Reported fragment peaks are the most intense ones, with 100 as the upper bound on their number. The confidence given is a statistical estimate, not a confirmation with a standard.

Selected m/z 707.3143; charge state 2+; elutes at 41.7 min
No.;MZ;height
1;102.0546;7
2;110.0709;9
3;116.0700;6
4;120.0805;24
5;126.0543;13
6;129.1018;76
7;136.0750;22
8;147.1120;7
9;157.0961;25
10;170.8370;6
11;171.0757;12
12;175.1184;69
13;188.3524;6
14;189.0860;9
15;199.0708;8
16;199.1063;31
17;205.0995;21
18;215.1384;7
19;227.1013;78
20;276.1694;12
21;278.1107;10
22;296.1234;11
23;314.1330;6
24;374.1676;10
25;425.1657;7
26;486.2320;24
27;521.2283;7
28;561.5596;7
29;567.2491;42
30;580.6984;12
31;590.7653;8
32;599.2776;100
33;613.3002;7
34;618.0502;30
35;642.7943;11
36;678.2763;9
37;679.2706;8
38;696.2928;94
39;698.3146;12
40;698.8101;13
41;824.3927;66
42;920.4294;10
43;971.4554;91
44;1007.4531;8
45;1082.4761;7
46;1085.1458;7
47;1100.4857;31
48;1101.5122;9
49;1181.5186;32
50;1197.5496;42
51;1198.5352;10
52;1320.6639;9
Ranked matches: {"ESPEFKENYDR": "very high, 99%"}
Mods: none
Molecular formula: C61H88N16O23
Calculated mass: 1412.6208 Da
Precursor mass error: -4.8 ppm
Bond coverage: 8 of 10
Precursor neutral mass: 1412.614 Da
Residues whose order the peaks leave open: N8-D10
Ions assigned: 102.0546 a1, 120.0805 imm F, 136.0750 imm Y, 175.1184 y1, 189.0860 a2, 199.0708 b2-H2O, 199.1063 internal PE-CO, 227.1013 internal PE, 276.1694 internal FK, 278.1107 internal NY, 296.1234 b3-H2O, 314.1330 b3, 374.1676 internal PEF, 425.1657 b4-H2O, 486.2320 y7++, 567.2491 y4, 590.7653 y9-NH3++, 599.2776 y9++, 642.7943 y10++, 678.2763 y5-H2O, 679.2706 y5-NH3, 696.2928 y5, 698.3146 parent-H2O++, 698.8101 parent-H2O++ isotope, 824.3927 y6, 971.4554 y7, 1082.4761 y8-H2O, 1197.5496 y9

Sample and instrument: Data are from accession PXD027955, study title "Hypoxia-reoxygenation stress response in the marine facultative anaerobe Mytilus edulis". The sample was obtained from Mytilus edulis. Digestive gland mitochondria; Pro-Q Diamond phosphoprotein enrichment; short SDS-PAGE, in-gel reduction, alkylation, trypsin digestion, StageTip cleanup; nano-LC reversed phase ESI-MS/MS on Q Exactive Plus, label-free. The sample: material: digestive gland mitochondria; extract: phosphoprotein enrichment; treatment: hypoxia-reoxygenation (10 min anoxia, 15 min reoxygenation). Digested with trypsin.